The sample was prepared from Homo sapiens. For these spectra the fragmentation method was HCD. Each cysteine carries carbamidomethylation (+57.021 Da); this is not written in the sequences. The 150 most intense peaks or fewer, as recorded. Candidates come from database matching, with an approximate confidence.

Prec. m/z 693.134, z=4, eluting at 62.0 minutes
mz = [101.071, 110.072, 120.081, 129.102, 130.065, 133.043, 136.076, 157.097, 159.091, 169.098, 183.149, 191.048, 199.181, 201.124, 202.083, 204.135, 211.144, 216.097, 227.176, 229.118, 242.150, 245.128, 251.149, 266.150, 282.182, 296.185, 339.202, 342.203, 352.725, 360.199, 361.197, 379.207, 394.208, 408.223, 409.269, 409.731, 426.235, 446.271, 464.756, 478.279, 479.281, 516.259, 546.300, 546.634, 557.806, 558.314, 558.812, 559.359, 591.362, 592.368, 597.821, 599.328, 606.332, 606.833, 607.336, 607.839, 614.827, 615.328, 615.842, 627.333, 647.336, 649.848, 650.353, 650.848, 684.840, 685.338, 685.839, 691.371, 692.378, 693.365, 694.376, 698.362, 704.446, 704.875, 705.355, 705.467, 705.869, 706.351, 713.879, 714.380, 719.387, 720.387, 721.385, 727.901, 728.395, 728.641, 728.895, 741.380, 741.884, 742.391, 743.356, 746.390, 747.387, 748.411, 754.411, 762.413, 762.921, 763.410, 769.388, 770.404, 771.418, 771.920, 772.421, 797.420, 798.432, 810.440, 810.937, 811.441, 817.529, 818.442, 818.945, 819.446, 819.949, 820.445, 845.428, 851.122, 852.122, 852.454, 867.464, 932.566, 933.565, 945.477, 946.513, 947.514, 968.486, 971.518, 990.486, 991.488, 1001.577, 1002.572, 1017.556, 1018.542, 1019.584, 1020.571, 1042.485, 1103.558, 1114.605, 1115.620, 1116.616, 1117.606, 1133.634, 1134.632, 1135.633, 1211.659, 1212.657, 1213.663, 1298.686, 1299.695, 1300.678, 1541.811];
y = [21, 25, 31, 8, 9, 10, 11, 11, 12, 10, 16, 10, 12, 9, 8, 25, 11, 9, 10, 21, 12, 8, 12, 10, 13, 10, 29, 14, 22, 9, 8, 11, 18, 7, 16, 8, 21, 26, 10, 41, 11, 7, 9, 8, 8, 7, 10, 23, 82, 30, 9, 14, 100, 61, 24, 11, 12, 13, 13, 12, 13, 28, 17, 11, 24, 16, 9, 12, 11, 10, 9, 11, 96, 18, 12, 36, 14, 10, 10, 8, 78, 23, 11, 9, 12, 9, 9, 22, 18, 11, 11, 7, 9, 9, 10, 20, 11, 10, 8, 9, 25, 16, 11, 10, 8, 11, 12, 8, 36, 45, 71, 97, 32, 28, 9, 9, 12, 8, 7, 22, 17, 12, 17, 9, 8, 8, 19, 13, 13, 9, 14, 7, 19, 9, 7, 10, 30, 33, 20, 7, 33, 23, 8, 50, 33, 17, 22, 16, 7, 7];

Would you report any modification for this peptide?
Yes. To be listed: deamidation on Q18.

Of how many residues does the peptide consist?
It contains 25 residues.

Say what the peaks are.
101.071 immonium Q, 110.072 immonium H, 133.043 immonium C(cam), 169.098 internal-PA, 183.149 internal-PL-CO, 199.181 internal-IL-CO, 201.124 internal-LD-CO, 202.083 internal-SN, 211.144 internal-PL, 216.097 internal-QS, 227.176 internal-IL, 229.118 internal-LD, 242.150 internal-LQ, 251.149 b2, 266.150 internal-PPA, 296.185 b5++, 339.202 internal-PLQ, 342.203 internal-LLD, 352.725 b6++, 361.197 b3-H2O, 379.207 b3, 409.269 b7++, 426.235 internal-PLQS, 478.279 b4, 479.281 b4 M+1, 546.300 y15+++, 546.634 y15+++ M+1, 557.806 y10++, 558.812 b10-NH3++, 591.362 b5, 592.368 b5 M+1, 597.821 y11-NH3++, 606.332 y11++, 606.833 y11++ M+1, 607.336 y11++ M+2, 607.839 y11++ M+3, 615.842 b11++, 649.848 y12++, 650.353 y12++ M+1, 650.848 y12++ M+2, 704.446 b6, 704.875 y13-H2O++, 713.879 y13++, 714.380 y13++ M+1, 727.901 b13-NH3++, 771.418 b14-NH3++, 771.920 b14-NH3++ M+1, 772.421 b14-NH3++ M+2, 810.440 y15-NH3++, 810.937 y15-NH3++ M+1, 811.441 y15-NH3++ M+2, 817.529 b7, 818.442 b22+++, 818.945 y15++, 819.446 b15-H2O++, 819.949 b15-H2O++ M+1, 820.445 b15-H2O++ M+2, 867.464 y16-NH3++, 932.566 b8, 933.565 b8 M+1, 968.486 y18-NH3++, 1001.577 b9-H2O, 1002.572 b9-H2O M+1, 1017.556 y9, 1019.584 b9, 1114.605 y10, 1115.620 b10-H2O, 1116.616 b10-H2O M+1, 1133.634 b10, 1134.632 b10 M+1, 1135.633 b10 M+2, 1211.659 y11, 1212.657 y11 M+1, 1213.663 y11 M+2, 1298.686 y12, 1299.695 y12 M+1, 1541.811 b14-NH3

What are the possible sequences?
  HLQVILLDSNPLQSPPAQ(+0.98)VCLKGKL (high)

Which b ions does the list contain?
b2, b3, b4, b5, b6, b7, b8, b9, b10, b11 and b22.

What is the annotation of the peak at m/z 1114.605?
The ion y10 accounts for m/z 1114.605: the last 10 residues (PAQVCLKGKL), charge 1+.